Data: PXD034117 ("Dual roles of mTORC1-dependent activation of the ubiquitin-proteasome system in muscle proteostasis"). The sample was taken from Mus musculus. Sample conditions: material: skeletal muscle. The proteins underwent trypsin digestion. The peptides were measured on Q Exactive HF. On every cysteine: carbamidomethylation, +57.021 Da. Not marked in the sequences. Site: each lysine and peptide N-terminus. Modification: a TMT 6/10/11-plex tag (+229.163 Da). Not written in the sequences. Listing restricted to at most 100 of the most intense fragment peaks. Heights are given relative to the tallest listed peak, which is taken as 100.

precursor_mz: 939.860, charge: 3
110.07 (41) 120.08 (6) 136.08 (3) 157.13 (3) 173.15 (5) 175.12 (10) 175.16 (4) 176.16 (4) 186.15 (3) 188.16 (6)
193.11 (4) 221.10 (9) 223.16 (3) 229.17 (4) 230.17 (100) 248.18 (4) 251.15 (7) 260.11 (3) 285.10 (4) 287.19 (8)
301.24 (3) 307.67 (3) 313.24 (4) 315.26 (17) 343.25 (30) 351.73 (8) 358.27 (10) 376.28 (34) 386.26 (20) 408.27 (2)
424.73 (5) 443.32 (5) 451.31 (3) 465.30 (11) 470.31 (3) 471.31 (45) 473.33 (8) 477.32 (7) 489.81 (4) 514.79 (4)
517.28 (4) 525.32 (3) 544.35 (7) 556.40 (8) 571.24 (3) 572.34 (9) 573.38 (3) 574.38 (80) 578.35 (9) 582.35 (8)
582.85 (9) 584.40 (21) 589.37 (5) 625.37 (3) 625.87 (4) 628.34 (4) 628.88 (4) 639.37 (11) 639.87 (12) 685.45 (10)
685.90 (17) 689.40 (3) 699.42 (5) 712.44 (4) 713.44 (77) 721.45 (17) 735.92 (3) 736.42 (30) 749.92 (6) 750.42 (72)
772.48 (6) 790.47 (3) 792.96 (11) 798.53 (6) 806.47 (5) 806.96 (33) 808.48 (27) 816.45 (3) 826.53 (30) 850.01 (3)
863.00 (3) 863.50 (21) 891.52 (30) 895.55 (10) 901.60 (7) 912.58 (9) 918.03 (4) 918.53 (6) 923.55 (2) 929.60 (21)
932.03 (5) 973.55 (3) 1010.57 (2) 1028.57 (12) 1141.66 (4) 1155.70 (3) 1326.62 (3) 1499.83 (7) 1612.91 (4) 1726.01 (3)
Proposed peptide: GVWKPETNEILHM(ox)SFPTK
Assignment confidence: very strong
Modified residues: oxidation on M13
Elemental formula: C121[13C]12H208N27[15N]3O34S
Calculated mass: 2816.5504 Da
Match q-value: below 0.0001
Source protein: Trimeric intracellular cation channel type A (Tmem38a, Q3TMP8)
Location: 171-188
Observed mass: 2816.558 Da
Peak identities:
376.28 y(1)
477.32 y(2)
574.38 y(3)
721.45 y(4)
808.48 y(5)
287.19 b(1)
386.26 b(2)
572.34 b(3)
929.60 b(4)
465.30 b(4)++
1155.70 b(6)
578.35 b(6)++
628.88 b(7)++
685.90 b(8)++
1499.83 b(9)
750.42 b(9)++
1612.91 b(10)
806.96 b(10)++
1726.01 b(11)
863.50 b(11)++
932.03 b(12)++
790.47 y(5)-H2O
891.52 y(6)-CH4SO
1028.57 y(7)-CH4SO
1141.66 y(8)-CH4SO
912.58 b(4)-NH3
358.27 a(2)
544.35 a(3)
901.60 a(4)
223.16 int. LH-CO
251.15 int. LH
285.10 int. HM(ox)
571.24 int. PETNE
110.07 imm. H
120.08 imm. F
230.17 intact tag